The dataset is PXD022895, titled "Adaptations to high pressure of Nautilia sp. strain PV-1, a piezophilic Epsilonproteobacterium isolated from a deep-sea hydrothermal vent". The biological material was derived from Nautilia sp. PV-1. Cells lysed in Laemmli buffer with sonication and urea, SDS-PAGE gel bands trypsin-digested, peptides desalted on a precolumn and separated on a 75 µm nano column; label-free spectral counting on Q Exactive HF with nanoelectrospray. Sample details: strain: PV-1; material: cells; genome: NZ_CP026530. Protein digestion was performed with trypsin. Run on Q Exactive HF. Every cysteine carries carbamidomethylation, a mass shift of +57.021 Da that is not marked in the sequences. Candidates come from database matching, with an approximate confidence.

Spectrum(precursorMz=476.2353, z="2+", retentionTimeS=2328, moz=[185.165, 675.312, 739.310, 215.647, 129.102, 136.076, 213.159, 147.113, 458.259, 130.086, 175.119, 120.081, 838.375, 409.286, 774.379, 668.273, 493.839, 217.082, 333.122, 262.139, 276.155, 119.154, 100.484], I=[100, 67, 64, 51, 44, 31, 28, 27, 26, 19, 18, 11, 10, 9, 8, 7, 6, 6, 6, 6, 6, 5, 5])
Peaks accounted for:
y1 +K 147.113
y2 +E 276.155
y5 +NM[+15.9949]M 668.273
y6 +A 739.310
y7 +V 838.375
b2 +LV 213.159
y1-H2O 129.102
y1-NH3 130.086
y6-CH4SO 675.312
y7-CH4SO 774.379
a2 185.165
int. ANM[+15.9949] 333.122
Peptide call: LVANM[+15.9949]MEK - 0.60 or LVANMM[+15.9949]EK - 0.40
Positional isomers that this scan does not fully resolve.
Protein: Ribose-phosphate pyrophosphokinase (prs, B9L802)
Location: 110-117
Precursor neutral mass: 950.456 Da